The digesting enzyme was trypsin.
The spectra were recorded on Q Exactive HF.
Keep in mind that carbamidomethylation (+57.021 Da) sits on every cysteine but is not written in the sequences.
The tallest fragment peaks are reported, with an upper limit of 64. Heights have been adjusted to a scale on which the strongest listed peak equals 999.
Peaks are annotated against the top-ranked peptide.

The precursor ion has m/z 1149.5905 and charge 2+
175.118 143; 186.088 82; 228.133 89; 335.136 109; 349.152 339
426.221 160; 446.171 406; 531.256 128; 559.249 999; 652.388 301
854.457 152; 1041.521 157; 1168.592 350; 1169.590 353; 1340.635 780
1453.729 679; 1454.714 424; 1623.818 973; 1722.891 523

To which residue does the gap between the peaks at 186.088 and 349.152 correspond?
Observed difference: 163.064. Matching residue: tyrosine (Y). Residue mass: 163.063.

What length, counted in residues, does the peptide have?
21 residues.

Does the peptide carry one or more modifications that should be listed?
No, there is none to report.

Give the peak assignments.
y1 = 175.118, y4 = 426.221, y6 = 652.388, y8 = 854.457, y10 = 1168.592, y12 = 1340.635, y13 = 1453.729, y15 = 1623.818, y16 = 1722.891, b2 = 186.088, b3 = 349.152, b4-NH3 = 446.171, b5-NH3 = 559.249, int NI = 228.133, int GYN = 335.136, y10 isotope = 1169.590

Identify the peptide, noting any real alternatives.
1. QGYNIVGIIGDQWSDLLGGHR	very high, 99%

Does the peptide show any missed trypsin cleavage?
No missed cleavages.

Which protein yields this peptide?
Stem 31 kDa glycoprotein (VSP25, P10742), residues 215 to 235 (not unique: other genes encoding it, 1).